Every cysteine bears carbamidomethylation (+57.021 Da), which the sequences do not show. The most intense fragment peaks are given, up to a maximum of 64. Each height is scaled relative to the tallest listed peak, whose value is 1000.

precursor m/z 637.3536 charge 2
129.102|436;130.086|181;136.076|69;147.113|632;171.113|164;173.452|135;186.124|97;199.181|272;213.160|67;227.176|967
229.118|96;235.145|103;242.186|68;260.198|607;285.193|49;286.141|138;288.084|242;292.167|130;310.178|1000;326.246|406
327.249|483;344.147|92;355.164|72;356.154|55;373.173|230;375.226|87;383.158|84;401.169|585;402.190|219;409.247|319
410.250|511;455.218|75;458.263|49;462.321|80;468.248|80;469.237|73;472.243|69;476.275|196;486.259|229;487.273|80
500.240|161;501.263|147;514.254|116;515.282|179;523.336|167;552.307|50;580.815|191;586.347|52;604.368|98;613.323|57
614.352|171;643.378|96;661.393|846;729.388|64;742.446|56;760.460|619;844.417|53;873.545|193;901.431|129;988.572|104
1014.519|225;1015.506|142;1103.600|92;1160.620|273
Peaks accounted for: 147.11 y_1, 260.20 y_2, 375.23 y_3, 476.28 y_4, 604.37 y_5, 661.39 y_6, 760.46 y_7, 873.55 y_8, 988.57 y_9, 1103.60 y_10, 552.31 y_10++, 1160.62 y_11, 580.82 y_11++, 171.11 b_2, 286.14 b_3, 401.17 b_4, 514.25 b_5, 613.32 b_6, 1014.52 b_10, 129.10 y_1-H2O, 130.09 y_1-NH3, 242.19 y_2-H2O, 458.26 y_4-H2O, 643.38 y_6-H2O, 742.45 y_7-H2O, 383.16 b_4-H2O, 373.17 a_4, 486.26 a_5, 186.12 int(GK), 213.16 int(LV), 229.12 int(DL), 285.19 int(VGK), 288.08 int(GDD), 344.15 int(DDL)
Peptide matches: {"IGDDLVGKTDLK": 0.99}
PTMs: none | Mass error: +0.1 ppm | Explained intensity: 53% | Backbone bonds with an ion: 11 of 11 | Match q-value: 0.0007 | Protein match: L-erythro-3,5-diaminohexanoate dehydrogenase (kdd, Q8RHX3) | Position in protein: 97-108 | Species: Fusobacterium nucleatum | Precursor neutral mass: 1272.693 Da

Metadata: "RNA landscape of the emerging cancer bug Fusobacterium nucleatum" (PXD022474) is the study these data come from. Sample from Fusobacterium nucleatum subsp. nucleatum ATCC 23726. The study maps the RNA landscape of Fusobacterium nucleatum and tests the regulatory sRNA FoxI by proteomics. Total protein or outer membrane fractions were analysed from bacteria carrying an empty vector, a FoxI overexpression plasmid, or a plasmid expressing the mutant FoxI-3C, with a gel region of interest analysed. Sample conditions: strain: ATCC 23726. Proteolysis: trypsin. MS instrument: Orbitrap Fusion | fragmentation: HCD.